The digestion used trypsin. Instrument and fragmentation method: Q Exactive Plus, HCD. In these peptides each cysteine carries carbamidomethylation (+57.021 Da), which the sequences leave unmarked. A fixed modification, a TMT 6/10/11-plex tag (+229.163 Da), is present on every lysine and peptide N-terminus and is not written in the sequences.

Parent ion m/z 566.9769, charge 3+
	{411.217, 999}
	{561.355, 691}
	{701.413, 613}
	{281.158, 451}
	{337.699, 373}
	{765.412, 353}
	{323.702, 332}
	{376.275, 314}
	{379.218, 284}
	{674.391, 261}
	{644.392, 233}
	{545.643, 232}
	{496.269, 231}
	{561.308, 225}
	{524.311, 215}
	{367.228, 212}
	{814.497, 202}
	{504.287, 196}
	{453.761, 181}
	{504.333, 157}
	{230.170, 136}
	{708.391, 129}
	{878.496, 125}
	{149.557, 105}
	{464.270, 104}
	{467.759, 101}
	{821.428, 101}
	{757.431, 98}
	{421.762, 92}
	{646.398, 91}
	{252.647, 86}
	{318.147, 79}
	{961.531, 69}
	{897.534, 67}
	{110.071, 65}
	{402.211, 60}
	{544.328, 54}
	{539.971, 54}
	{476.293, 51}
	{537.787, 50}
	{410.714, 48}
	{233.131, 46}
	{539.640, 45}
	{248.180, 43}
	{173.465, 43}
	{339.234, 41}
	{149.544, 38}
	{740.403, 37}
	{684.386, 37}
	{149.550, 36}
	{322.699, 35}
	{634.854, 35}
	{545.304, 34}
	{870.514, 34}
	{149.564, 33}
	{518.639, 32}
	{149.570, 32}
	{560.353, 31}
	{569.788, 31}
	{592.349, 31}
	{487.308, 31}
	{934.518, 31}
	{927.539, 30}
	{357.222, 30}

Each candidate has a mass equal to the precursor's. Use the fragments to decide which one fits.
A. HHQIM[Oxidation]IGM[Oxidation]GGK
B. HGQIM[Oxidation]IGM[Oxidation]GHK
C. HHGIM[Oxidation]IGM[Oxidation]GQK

Option C.

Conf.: 99%
Ion assignments: imm(H) at 110.07; intact tag at 230.17; b2++ at 252.65; b3++ at 281.16; internal-GIM[Oxidation] at 318.15; b4++ at 337.70; a1 at 339.23; b1 at 367.23; y1 at 376.28; b5-H2O++ at 402.21; b5++ at 411.22; b6++ at 467.76; a2 at 476.29; y2-NH3 at 487.31; b7++ at 496.27; b2 at 504.29; y2 at 504.33; y3-NH3 at 544.33; prec-CH4SO+++ at 545.64; b3 at 561.31; y3 at 561.36; b8++ at 569.79; y4-CH4SO at 644.39; a4 at 646.40; b4 at 674.39; y5-CH4SO at 701.41; y4 at 708.39; b5-CH4SO at 757.43; y5 at 765.41; y6-CH4SO at 814.50; b5 at 821.43; b6-CH4SO at 870.51; y6 at 878.50; b7-CH4SO at 927.54; b6 at 934.52; y7-CH4SO at 961.53